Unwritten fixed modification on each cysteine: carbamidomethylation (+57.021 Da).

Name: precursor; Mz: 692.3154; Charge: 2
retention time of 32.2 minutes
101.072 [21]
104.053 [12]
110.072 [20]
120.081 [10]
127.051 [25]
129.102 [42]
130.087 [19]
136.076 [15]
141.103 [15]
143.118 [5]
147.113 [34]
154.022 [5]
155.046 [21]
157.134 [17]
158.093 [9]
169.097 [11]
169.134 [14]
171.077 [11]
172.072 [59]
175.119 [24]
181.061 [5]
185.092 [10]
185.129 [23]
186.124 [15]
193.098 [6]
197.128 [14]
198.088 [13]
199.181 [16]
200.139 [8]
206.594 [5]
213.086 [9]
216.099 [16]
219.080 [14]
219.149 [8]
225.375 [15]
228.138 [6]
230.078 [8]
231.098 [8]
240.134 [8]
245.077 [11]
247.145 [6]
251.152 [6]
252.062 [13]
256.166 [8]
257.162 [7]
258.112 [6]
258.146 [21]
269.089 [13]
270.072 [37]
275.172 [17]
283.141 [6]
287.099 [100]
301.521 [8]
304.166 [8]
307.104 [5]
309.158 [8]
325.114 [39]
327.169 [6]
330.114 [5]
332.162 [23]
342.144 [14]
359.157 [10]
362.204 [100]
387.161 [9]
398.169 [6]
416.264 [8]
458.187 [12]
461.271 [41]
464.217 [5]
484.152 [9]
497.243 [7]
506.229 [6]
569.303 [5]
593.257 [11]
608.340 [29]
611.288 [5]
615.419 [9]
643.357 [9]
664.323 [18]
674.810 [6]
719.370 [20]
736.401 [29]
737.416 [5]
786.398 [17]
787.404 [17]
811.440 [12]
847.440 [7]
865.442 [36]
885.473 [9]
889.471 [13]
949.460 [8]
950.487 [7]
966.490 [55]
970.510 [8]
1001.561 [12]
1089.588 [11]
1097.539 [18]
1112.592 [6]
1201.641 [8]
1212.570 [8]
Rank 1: GNDMTEQFVSQK [99%]
Modifications: none
Formula: C57H90N16O22S
Calculated monoisotopic mass: 1382.6136 Da
Mass error: +1.9 ppm
Backbone bonds with an ion: 10 of 11
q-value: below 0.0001
Measured neutral mass: 1382.616 Da
Stretches of unproven order: G1-N2
Interpreted peaks:
101.072 imm(Q)
104.053 imm(M)
120.081 imm(F)
129.102 y1-H2O+
130.087 y1-NH3+
147.113 y1+
155.046 b2-NH3+
172.072 b2+
198.088 int. SQ-H2O
213.086 int. TE-H2O
216.099 int. SQ
219.149 int. FV-CO
230.078 int. ND
231.098 int. TE
247.145 int. FV
257.162 y2-H2O+
258.146 y2-NH3+
269.089 b3-H2O+
270.072 b3-NH3+
275.172 y2+
287.099 b3+
359.157 int. TEQ
362.204 y3+
461.271 y4+
506.229 int. TEQF
608.340 y5+
719.370 y6-NH3+
736.401 y6+
847.440 y7-H2O+
865.442 y7+
949.460 y8-NH3+
966.490 y8+
1097.539 y9+
1212.570 y10+

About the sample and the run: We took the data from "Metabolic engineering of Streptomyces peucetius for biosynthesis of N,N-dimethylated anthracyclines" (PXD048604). Derived from Streptomyces peucetius subsp. caesius. Proteins were cut into peptides with trypsin. Fragment spectra were generated by HCD and measured on Q Exactive HF.